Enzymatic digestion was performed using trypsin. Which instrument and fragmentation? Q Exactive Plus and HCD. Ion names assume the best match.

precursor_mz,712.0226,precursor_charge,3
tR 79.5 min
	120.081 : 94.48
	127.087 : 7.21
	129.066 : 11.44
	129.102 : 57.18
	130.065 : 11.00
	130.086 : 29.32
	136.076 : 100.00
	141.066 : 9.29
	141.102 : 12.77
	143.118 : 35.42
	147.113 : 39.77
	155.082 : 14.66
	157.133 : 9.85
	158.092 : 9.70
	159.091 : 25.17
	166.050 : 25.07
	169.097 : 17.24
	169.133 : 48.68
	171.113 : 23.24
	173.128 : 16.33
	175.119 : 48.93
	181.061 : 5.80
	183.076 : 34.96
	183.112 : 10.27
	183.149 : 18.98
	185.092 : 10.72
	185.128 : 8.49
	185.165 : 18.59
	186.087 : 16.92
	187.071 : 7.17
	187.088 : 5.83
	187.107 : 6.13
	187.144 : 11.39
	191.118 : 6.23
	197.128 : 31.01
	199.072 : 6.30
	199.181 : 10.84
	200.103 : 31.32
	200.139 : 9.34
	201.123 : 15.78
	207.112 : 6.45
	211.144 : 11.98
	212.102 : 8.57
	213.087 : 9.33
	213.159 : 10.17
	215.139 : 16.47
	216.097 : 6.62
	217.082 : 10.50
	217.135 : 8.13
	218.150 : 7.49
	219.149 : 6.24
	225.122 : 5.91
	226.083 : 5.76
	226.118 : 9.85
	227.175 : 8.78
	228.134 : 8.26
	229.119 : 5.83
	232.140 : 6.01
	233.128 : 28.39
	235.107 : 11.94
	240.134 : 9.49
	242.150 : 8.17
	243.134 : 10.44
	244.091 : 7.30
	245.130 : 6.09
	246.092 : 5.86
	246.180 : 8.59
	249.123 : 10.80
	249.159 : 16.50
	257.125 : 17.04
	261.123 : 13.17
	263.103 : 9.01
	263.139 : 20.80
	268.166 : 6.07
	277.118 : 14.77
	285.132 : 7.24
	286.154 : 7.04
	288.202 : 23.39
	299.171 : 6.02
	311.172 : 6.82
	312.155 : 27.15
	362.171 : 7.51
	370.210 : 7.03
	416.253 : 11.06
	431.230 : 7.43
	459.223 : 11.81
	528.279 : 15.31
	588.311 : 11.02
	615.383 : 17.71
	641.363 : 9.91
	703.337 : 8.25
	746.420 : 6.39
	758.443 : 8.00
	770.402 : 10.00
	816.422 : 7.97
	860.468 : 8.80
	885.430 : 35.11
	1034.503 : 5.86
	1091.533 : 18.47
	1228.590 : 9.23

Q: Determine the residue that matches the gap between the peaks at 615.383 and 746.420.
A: gap=131.037; residue=methionine (M); residue mass=131.040

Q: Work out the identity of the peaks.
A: 147.113 -> y1 | 246.180 -> y2 | 615.383 -> y6 | 746.420 -> y7 | 860.468 -> y8 | 286.154 -> b2 | 528.279 -> b4 | 641.363 -> b5 | 770.402 -> b6 | 885.430 -> b7 | 129.102 -> y1-H2O | 130.086 -> y1-NH3 | 191.118 -> b3-H2O(2+) | 136.076 -> Y immonium

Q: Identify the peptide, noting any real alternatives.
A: REIELEDPYENMGAQLVK (high)

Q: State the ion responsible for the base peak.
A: The peak at m/z 136.076 comes from Y immonium, that is, the immonium ion of tyrosine.

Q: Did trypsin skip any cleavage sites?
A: 1, C-terminal to R1.